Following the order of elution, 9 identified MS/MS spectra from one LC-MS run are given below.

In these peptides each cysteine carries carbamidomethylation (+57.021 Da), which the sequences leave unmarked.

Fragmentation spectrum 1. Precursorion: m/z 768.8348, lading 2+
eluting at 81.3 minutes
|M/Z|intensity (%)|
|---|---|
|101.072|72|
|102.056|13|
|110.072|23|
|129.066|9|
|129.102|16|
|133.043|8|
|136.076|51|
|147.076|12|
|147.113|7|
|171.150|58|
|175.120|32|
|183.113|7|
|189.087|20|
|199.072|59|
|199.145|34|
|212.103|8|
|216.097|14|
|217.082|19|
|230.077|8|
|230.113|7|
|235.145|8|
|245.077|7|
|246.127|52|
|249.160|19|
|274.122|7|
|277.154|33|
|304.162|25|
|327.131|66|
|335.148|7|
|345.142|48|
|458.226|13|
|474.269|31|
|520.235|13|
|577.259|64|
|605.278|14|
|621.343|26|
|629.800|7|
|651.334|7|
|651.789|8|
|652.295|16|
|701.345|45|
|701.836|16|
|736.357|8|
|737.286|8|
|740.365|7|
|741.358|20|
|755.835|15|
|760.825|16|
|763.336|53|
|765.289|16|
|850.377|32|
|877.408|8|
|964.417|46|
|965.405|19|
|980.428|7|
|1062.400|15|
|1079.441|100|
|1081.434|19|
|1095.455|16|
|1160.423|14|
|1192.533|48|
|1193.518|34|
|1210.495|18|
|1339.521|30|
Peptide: N[Deamidated]TQIDNSWGSEER
P(correct): 0.95
Molecular formula: C62H93N19O27
Precursor error: +4.0 ppm
Share of listed intensity explained: 50%
Precursor neutral mass: 1535.655 Da
Residues whose order the peaks leave open: N1-T2, S10-E11
Ion assignments: y9 1079.44; Q immonium 101.07; b3-H2O 327.13; y5 577.26; b2-H2O 199.07; y6 763.34; b3 345.14; y10 1192.53; y8 964.42; y7 850.38; y1 175.12; y2 304.16; a2 189.09; b2 217.08; y9-NH3 1062.40; E immonium 102.06; b4 458.23; y4 520.24; TQ-H2O internal 212.10; y11-H2O++ 651.79; DN internal 230.08; SW internal 274.12; TQ internal 230.11

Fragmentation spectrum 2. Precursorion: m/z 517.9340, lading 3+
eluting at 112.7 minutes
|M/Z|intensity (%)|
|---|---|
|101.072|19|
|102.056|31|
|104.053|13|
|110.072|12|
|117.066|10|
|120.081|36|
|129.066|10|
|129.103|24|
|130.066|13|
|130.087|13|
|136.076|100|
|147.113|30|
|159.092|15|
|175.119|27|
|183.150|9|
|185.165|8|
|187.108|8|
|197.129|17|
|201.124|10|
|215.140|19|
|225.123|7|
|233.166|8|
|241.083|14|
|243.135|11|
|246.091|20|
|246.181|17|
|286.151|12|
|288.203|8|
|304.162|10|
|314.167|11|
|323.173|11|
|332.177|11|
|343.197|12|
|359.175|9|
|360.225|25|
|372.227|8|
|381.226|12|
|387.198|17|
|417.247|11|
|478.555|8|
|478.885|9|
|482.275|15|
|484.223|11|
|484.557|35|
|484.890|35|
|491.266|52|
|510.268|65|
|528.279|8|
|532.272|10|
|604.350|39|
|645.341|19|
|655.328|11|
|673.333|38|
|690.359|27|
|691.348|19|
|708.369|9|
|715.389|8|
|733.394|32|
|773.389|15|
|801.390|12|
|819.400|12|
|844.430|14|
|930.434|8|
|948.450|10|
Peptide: Q[Deamidated]LREYQELMNVK
P(correct): 0.99
Molecular formula: C67H110N18O22S
Precursor error: +2.5 ppm
Share of listed intensity explained: 60%
Precursor neutral mass: 1550.780 Da
Residues whose order the peaks leave open: Q1-L2, R3-E4
Ion assignments: Y immonium 136.08; b4-H2O 510.27; y4 491.27; y5 604.35; b5-H2O 673.33; y6 733.39; a1 102.06; y1 147.11; y3 360.23; y1-H2O 129.10; MN internal 246.09; Q immonium 101.07; b5 691.35; a2 215.14; y2 246.18; y7-NH3 844.43; y1-NH3 130.09; M immonium 104.05; b3-H2O 381.23; y3-NH3 343.20; RE internal 286.15; b6-H2O 801.39; b6 819.40; y10++ 655.33; b2 243.14; b7 948.45; LMN internal 359.18; y6-H2O 715.39; b4 528.28; b7-H2O 930.43; b2-H2O 225.12

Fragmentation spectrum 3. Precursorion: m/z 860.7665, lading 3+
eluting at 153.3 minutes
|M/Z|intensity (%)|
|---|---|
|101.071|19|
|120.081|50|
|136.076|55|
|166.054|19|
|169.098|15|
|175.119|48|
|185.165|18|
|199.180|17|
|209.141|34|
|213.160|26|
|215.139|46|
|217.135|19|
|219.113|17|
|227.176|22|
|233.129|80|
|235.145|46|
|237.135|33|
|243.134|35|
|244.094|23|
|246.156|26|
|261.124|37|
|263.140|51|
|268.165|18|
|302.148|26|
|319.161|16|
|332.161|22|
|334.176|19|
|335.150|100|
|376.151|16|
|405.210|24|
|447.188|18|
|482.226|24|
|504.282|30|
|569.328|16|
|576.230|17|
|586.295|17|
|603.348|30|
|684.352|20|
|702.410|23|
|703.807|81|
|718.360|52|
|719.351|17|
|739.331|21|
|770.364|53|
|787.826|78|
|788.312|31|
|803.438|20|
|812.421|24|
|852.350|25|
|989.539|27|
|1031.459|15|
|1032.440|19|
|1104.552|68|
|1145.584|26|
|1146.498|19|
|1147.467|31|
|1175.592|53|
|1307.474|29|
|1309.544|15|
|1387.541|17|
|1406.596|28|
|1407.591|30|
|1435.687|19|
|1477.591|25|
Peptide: VYAPASTLVDQPYAN[Deamidated]EGTVVVTER
P(correct): 0.99
Molecular formula: C114H178N28O40
Precursor error: +0.8 ppm
Share of listed intensity explained: 33%
Precursor neutral mass: 2579.278 Da
Residues whose order the peaks leave open: V1-Y2, P4-L8, V9-Q11, P12-Y13, E16-T18, T22-E23
Ion assignments: y10 1104.55; Y immonium 136.08; y11 1175.59; y13++ 718.36; b2 263.14; y1 175.12; a2 235.15; y5 603.35; y4 504.28; y9 989.54; b11 1145.58; y3 405.21; y6 702.41; YAP internal 332.16; b8 803.44; b3 334.18; Q immonium 101.07; PYAN[Deamidated] internal 447.19; PYAN[Deamidated]E internal 576.23; PASTLV internal 569.33

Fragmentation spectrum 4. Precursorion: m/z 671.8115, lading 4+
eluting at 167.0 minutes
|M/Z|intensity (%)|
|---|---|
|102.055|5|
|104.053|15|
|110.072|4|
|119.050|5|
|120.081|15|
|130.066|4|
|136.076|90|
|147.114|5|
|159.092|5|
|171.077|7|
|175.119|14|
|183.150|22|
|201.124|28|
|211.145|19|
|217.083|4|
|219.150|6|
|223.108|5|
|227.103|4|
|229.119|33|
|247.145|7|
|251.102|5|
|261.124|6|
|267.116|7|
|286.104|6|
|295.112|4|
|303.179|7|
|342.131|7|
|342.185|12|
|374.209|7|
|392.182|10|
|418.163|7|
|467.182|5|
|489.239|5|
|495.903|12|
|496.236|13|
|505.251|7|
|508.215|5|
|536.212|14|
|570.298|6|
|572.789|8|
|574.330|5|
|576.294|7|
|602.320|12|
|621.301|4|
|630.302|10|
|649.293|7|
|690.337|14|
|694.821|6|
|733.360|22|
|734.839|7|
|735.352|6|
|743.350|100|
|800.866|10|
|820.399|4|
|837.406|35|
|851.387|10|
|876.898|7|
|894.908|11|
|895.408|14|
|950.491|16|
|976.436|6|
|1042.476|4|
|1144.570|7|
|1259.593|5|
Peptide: VEYPIMYSTDPEN[Deamidated]GHIFNCIQR
P(correct): 0.99
Molecular formula: C118H174N30O38S2
Precursor error: +4.5 ppm
Share of listed intensity explained: 87%
Precursor neutral mass: 2683.217 Da
Residues whose order the peaks leave open: V1-E2, G14-H15, C19-I20
Ion assignments: y12++ 743.35; Y immonium 136.08; y6 837.41; b2 229.12; a2 201.12; PI-CO internal 183.15; b6 733.36; PI internal 211.15; y7 950.49; M immonium 104.05; F immonium 120.08; y5 690.34; y1 175.12; PEN[Deamidated]GH internal 536.21; parent+++ 895.41; y12+++ isotope 496.24; PIM internal 342.19; y12+++ 495.90; b5 602.32; y15++ 894.91; y10++ 630.30; y13++ 800.87; b3 392.18; y14++ 851.39; y9++ 572.79; y9 1144.57; y4 576.29; YPI internal 374.21; YPIM internal 505.25; y12-NH3++ 734.84; PEN[Deamidated]GHI internal 649.29; y2 303.18; MY-CO internal 267.12; DPE internal 342.13; y11++ 694.82; y16++ 976.44; YP internal 261.12; YS internal 251.10; b4 489.24; E immonium 102.06; YS-CO internal 223.11; y10 1259.59; H immonium 110.07; TD internal 217.08; MY internal 295.11; PE internal 227.10

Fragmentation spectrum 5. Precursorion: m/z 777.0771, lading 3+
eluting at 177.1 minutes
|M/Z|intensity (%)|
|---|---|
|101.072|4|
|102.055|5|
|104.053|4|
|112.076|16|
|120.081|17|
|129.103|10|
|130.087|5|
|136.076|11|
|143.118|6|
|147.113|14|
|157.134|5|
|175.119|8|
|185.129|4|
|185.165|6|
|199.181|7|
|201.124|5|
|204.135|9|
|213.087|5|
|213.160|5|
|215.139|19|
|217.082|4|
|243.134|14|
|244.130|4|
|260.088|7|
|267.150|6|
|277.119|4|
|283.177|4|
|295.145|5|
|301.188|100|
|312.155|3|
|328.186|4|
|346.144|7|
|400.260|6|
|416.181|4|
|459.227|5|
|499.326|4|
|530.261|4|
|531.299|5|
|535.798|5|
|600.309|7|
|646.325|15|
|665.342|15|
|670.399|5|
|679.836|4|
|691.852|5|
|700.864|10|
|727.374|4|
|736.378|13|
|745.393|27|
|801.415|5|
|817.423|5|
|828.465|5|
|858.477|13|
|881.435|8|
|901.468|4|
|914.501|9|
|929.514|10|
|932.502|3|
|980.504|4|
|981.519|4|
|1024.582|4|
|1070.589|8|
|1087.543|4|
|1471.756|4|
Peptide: [Acetyl]-LEDGPKFLKSGDAAIVDMVPGK
P(correct): 0.95
Molecular formula: C104H169N25O33S
Precursor error: +2.5 ppm
Share of listed intensity explained: 63%
Precursor neutral mass: 2328.209 Da
Residues whose order the peaks leave open: L1-K9, S10-D12
Ion assignments: y3 301.19; y7 745.39; F immonium 120.08; b12++ 665.34; y6 646.33; y1 147.11; b14++ 736.38; y8 858.48; y1-H2O 129.10; y9 929.51; b13++ 700.86; y2 204.14; b9 1070.59; SGD internal 260.09; VDM internal 346.14; IV-CO internal 185.17; y4 400.26; y5 531.30; AI-CO internal 157.13; b13-H2O++ 691.85; IV internal 213.16; b9++ 535.80; y1-NH3 130.09; E immonium 102.06; IVDM internal 459.23; y3-H2O 283.18; AI internal 185.13; M immonium 104.05; y7-H2O 727.37; b14 1471.76; IVD internal 328.19

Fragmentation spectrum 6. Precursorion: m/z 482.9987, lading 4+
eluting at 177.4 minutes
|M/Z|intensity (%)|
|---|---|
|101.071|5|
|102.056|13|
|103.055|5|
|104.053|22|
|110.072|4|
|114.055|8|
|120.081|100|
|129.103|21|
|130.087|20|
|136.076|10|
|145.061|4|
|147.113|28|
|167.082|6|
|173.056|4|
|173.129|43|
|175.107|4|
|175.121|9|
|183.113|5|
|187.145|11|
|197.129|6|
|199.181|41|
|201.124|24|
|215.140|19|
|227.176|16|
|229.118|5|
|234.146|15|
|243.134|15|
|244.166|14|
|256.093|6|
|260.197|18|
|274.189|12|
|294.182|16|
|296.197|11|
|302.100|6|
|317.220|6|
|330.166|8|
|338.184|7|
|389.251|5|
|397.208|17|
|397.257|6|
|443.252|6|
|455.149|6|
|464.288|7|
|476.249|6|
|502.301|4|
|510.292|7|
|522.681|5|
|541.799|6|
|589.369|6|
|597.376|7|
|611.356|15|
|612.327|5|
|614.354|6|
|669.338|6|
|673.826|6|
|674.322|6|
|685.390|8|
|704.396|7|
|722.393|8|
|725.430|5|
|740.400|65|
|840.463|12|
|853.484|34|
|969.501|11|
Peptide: ISIEMN[Deamidated]GTLEDQLSHLK
P(correct): 0.98
Molecular formula: C82H137N21O30S
Precursor error: +5.0 ppm
Share of listed intensity explained: 34%
Precursor neutral mass: 1927.966 Da
Residues whose order the peaks leave open: I1-S2, I3-E4, M5-T8, L13-S14
Ion assignments: a2 173.13; y1 147.11; b2 201.12; M immonium 104.05; y1-H2O 129.10; y1-NH3 130.09; y2 260.20; E immonium 102.06; y7 840.46; y8 969.50; b3-H2O 296.20; SIE internal 330.17; y5 597.38; LSH internal 338.18; y3 397.26; y12-H2O++ 669.34; y9++ 541.80; y8-H2O++ 476.25; b4 443.25; Q immonium 101.07; b2-H2O 183.11; y6 725.43; H immonium 110.07

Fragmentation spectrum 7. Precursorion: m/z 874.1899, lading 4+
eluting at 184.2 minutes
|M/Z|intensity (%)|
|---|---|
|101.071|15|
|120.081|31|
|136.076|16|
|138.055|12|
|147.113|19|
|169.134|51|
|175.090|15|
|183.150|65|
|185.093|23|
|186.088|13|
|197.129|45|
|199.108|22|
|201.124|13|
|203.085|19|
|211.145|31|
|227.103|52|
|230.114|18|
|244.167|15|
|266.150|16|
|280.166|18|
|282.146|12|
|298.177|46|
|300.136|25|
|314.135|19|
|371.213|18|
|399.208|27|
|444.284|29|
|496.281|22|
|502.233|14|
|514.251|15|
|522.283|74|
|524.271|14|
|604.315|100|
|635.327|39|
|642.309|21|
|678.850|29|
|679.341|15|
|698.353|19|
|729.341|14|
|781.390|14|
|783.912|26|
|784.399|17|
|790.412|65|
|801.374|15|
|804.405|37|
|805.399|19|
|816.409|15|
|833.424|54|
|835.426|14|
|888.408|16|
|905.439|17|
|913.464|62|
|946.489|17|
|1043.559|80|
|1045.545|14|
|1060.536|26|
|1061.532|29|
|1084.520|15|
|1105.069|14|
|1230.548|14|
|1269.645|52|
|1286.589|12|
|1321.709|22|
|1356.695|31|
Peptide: AMPVPTTPEFQSPVTTDQPISPEPITQPSCIK
P(correct): 0.90
Molecular formula: C154H245N37O51S2
Precursor error: +4.2 ppm
Share of listed intensity explained: 50%
Precursor neutral mass: 3492.730 Da
Residues whose order the peaks leave open: A1-M2, P5-T7, P8-S12, P13-T16, D17-Q18, P19-I20, P22-E23, T26-Q27, P28-I31
Ion assignments: y5 604.32; y9 1043.56; y9++ 522.28; y7 833.42; y11 1269.65; VPT internal 298.18; y11++ 635.33; y12 1356.70; F immonium 120.08; y12++ 678.85; b4 399.21; y14++ 783.91; b3 300.14; PVPTT internal 496.28; PVTTDQ internal 642.31; b2 203.09; SPE internal 314.14; b7 698.35; y1 147.11; VPT-H2O internal 280.17; a4 371.21; y16++ 905.44; y8 946.49; Q immonium 101.07; a2 175.09; PVTTD internal 514.25; PISPE internal 524.27; PEFQ internal 502.23; b12 1286.59

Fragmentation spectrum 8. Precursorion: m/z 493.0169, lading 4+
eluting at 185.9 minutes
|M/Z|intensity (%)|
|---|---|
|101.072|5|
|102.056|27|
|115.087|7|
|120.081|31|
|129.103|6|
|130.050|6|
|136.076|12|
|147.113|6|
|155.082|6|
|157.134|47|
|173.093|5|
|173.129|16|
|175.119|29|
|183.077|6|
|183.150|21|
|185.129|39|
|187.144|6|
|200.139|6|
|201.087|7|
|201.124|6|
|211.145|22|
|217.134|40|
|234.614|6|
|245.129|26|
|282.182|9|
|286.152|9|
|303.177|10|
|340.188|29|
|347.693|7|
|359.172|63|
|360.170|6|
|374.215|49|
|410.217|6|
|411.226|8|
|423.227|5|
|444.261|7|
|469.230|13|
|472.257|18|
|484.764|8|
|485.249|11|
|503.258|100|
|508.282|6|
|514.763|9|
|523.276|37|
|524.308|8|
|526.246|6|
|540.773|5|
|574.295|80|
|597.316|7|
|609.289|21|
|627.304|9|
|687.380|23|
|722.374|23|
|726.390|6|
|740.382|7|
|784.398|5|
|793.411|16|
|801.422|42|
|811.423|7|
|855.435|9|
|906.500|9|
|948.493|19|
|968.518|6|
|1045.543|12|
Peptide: IAPLEEGTLPFNLAEAQR
P(correct): 0.99
Molecular formula: C88H141N23O28
Precursor error: +3.5 ppm
Share of listed intensity explained: 81%
Precursor neutral mass: 1968.038 Da
Residues whose order the peaks leave open: I1-A2, L4-E5, E6-T8
Ion assignments: y4 503.26; y5 574.30; PFN internal 359.17; y3 374.22; a2 157.13; y7 801.42; PF-CO internal 217.13; b2 185.13; y9++ 523.28; F immonium 120.08; y1 175.12; PLE internal 340.19; E immonium 102.06; PF internal 245.13; y6 687.38; PL internal 211.15; PL-CO internal 183.15; y8 948.49; LPFN internal 472.26; b8-H2O 793.41; PLEE internal 469.23; y9 1045.54; y4-H2O 485.25; y2 303.18; y2-NH3 286.15; b3 282.18; b9-H2O 906.50; PLEEGT internal 627.30; y9-NH3++ 514.76; b5 524.31; APLE internal 411.23; b8 811.42; AE internal 201.09; AE-H2O internal 183.08; Q immonium 101.07; y7-NH3 784.40; AE-CO internal 173.09

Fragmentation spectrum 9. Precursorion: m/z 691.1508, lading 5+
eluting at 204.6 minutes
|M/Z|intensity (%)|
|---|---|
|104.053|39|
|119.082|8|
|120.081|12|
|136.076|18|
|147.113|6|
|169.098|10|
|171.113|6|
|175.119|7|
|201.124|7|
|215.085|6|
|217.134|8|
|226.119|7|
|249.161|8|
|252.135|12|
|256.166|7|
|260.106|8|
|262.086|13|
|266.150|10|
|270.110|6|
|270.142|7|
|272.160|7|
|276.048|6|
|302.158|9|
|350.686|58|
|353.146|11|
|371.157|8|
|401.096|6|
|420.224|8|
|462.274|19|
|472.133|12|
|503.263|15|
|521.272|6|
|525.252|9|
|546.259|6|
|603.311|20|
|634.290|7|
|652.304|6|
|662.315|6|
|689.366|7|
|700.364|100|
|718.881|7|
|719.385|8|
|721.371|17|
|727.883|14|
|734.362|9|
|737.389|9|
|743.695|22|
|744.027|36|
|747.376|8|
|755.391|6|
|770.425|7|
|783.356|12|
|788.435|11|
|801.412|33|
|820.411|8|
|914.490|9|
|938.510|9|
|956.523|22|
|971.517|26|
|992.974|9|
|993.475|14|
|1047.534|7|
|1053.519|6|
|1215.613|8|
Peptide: GAMPPAPVPAGTPAPPGPATMMPDGTLGLTPPTTER
P(correct): 0.90
Molecular formula: C151H243N39O47S3
Precursor error: +5.5 ppm
Share of listed intensity explained: 56%
Precursor neutral mass: 3450.718 Da
Residues whose order the peaks leave open: G1-M3, P4-A6, P7-V8, P9-T12, P13-A14, P15-M22, P23-L27, P32-E35
Ion assignments: y6 700.36; y6++ 350.69; M immonium 104.05; y7 801.41; y9 971.52; y5 603.31; PPAPV internal 462.27; b8 721.37; y14++ 727.88; PPG internal 252.14; PPA internal 266.15; PA internal 169.10; b6 525.25; y5++ 302.16; y8 914.49; PDGT internal 371.16; b14 1215.61; PAPPG internal 420.22; y14-H2O++ isotope 719.39; b3 260.11; b12 1047.53; GTL internal 272.16; y1 175.12; y14-H2O++ 718.88; PAG internal 226.12; LG internal 171.11; PDG internal 270.11; PPGPAT internal 521.27

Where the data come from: Species sampled: Homo sapiens. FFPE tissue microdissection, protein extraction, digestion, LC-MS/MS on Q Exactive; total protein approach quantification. The sample: material: colorectal tissue, microdissected cells (FFPE); clinical group: adenoma. Proteolysis was carried out with trypsin. The method of fragmentation was HCD.